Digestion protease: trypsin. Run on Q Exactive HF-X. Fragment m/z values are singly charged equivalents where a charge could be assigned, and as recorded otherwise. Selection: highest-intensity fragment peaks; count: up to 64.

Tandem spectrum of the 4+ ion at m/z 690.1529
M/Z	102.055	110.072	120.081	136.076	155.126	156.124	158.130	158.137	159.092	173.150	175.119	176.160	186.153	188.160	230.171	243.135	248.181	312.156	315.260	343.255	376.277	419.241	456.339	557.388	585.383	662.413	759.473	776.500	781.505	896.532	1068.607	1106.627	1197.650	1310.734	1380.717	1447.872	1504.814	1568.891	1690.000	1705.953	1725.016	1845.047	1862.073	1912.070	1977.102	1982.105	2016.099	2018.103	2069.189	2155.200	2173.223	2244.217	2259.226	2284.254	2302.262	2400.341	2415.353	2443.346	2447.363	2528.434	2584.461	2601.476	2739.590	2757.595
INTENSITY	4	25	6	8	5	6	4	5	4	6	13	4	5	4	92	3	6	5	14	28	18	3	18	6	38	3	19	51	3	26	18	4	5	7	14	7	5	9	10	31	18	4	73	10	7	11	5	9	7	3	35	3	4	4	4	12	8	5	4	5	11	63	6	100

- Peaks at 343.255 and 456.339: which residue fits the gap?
  Peak-to-peak difference 113.084; matches leucine or isoleucine (L/I), residue mass 113.084.

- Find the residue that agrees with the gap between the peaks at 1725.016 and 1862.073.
  The residue matching the gap of 137.057 is histidine (H), residue mass 137.059.

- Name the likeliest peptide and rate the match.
  (+229.16)-LLEPVDHGK(+229.16)IEYEPFRK(+229.16), very high, 99%

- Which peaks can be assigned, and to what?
  102.055 imm. E; 110.072 imm. H; 120.081 imm. F; 136.076 imm. Y; 230.171 tag ion; 243.135 LE internal; 312.156 PVD internal; 315.260 a1+; 343.255 b1+; 376.277 y1+; 456.339 b2+; 557.388 a3+; 585.383 b3+; 759.473 y4-NH3+; 776.500 y4+; 781.505 b5+; 896.532 b6+; 1068.607 y6+; 1197.650 y7+; 1310.734 y8+; 1447.872 b9+; 1690.000 b11+; 1725.016 y10+; 1845.047 y11-NH3+; 1862.073 y11+; 1977.102 y12+; 1982.105 b13+; 2155.200 y14-H2O+; 2173.223 y14+; 2284.254 y15-H2O+; 2302.262 y15+; 2415.353 y16+; 2757.595 p+